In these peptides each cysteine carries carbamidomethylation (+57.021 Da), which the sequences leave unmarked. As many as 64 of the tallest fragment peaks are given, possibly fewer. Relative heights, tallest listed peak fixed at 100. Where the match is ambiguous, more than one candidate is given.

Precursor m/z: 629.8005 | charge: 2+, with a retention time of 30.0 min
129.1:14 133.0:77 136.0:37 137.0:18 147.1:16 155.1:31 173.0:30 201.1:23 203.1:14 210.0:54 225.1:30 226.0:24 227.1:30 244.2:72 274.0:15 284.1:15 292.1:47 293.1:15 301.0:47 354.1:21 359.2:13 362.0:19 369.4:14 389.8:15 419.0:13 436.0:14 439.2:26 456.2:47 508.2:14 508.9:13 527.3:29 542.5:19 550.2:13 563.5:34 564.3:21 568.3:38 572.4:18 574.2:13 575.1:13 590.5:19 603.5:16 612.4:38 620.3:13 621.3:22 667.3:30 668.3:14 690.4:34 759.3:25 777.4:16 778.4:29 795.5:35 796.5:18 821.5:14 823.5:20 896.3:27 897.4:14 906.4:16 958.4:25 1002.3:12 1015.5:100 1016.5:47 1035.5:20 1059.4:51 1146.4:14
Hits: {"DQGYQVEFHK[Label:13C(6)15N(2)]": "99%"}
Precursor error: -0.4 ppm
Explained intensity: 44%
Species: Saccharomyces cerevisiae
Measured neutral mass: 1257.586 Da
Residues the ladder does not order: none
Explained peaks:
m/z 155.1: y1
m/z 292.1: y2
m/z 439.2: y3
m/z 568.3: y4
m/z 667.3: y5
m/z 795.5: y6
m/z 958.4: y7
m/z 1015.5: y8
m/z 508.2: y8++
m/z 572.4: y9++
m/z 244.2: b2
m/z 301.0: b3
m/z 274.0: y2-H2O
m/z 550.2: y4-H2O
m/z 777.4: y6-H2O
m/z 778.4: y6-NH3
m/z 227.1: b2-NH3
m/z 284.1: b3-NH3
m/z 574.2: b5-H2O
m/z 436.0: a4
m/z 136.0: imm Y
m/z 668.3: y5 isotope
m/z 796.5: y6 isotope
m/z 1016.5: y8 isotope

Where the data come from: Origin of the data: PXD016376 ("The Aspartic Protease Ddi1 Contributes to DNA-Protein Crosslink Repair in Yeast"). The sample material stems from Saccharomyces cerevisiae. Sample conditions: material: chromatin fraction. The protein sample was treated with trypsin for digestion. The measurements used Orbitrap Fusion as the mass spectrometer and HCD for fragmentation. MS2 resolution: low (0.5 m/z tolerance).